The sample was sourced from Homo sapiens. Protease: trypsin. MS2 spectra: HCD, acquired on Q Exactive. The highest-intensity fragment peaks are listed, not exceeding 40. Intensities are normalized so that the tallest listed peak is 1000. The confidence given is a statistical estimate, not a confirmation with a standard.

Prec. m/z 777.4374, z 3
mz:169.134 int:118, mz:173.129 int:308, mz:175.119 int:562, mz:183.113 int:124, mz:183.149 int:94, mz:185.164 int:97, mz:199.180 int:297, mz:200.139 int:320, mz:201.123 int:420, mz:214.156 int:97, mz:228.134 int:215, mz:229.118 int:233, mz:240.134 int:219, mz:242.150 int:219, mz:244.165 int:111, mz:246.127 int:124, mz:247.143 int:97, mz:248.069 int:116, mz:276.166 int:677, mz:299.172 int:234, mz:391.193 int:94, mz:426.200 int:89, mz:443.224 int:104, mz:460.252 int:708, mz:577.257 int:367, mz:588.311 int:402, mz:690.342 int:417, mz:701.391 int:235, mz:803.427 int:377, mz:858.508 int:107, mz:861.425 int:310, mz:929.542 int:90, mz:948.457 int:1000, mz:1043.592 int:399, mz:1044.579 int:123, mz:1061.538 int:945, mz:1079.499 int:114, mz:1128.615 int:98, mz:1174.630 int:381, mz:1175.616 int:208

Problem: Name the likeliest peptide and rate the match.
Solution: EKLNFILANIILSC[+57.0215]IQPTSR
Certainty: 0.99
Not ruled out: n/a

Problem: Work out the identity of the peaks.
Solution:
* 175.119 = y1+
* 460.252 = y4+
* 588.311 = y5+
* 701.391 = y6+
* 861.425 = y7+
* 948.457 = y8+
* 1061.538 = y9+
* 1174.630 = y10+
* 858.508 = b7+
* 929.542 = b8+
* 1043.592 = b9+
* 443.224 = y4-NH3+
* 240.134 = b2-H2O+
* 173.129 = LS-CO internal
* 183.113 = LS-H2O internal
* 200.139 = LN-CO internal
* 201.123 = LS internal
* 214.156 = IQ-CO internal
* 228.134 = LN internal
* 242.150 = IQ internal
* 248.069 = SC[+57.0215] internal
* 299.172 = LAN internal